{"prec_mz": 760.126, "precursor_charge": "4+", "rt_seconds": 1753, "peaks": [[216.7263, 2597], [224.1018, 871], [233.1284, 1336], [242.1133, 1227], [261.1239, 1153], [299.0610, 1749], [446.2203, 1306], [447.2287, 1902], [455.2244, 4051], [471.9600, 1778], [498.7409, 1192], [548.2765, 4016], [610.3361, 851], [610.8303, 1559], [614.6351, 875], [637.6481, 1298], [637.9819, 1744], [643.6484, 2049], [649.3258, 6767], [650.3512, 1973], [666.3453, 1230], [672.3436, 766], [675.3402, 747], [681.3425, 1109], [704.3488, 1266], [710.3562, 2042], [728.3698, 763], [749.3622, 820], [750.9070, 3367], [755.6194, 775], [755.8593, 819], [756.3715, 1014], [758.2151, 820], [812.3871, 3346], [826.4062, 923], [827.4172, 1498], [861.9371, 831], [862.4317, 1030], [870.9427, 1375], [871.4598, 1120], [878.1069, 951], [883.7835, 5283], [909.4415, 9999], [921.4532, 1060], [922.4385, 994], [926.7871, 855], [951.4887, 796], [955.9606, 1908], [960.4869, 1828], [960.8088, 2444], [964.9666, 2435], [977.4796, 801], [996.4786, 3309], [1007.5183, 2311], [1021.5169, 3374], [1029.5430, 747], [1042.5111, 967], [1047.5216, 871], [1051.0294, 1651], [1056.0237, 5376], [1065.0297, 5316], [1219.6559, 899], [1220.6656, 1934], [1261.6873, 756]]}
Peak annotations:
- y4, 447.2287
- y5 +T, 548.2765
- y6 +T, 649.3258
- y7 +Y, 812.3871
- y8 +P, 909.4415
- y8 2+, 455.2244
- y9 +S, 996.4786
- y9 2+, 498.7409
- y24 3+, 883.7835
- y25 3+ +E, 926.7871
- y26 3+ +T, 960.4869
- b17 2+, 921.4532
- b17 3+, 614.6351
- b18 2+ +S, 964.9666
- b18 3+, 643.6484
- b19 2+ +L, 1021.5169
- b19 3+, 681.3425
- b20 2+ +S, 1065.0297
- b20 3+, 710.3562
- y8-H2O 2+, 446.2203
- b3-H2O, 242.1133
- b18-H2O 2+, 955.9606
- b20-H2O 2+, 1056.0237
- prec-H2O 4+, 755.6194
- prec-NH3 4+, 755.8593
- int PY-CO, 233.1284
- int PY, 261.1239
Best candidate: GTTEPHSRGHLSRPEAQSLSPYTTSANR
P(correct): 90%
Elemental formula: C126H201N43O45
Share of listed intensity explained: 61%
Backbone bonds with an ion: 11 of 27
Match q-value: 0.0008
Protein: Metastasis-associated protein MTA2 (Mta2, Q9R190)
Location: 416-443
Organism: Mus musculus
Precursor neutral mass: 3036.475 Da

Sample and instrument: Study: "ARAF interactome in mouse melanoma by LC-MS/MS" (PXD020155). The material is from Mus musculus. Conditions of this sample: strain: NRAS-mutated mouse melanoma cells; material: cultured melanoma cells; medium: HAM F-12 with 10% fetal bovine serum; extract: anti-ARAF immunoprecipitation, on-bead tryptic digest. Digested with trypsin. For these measurements the instrument was Q Exactive HF-X and fragmentation was done by HCD.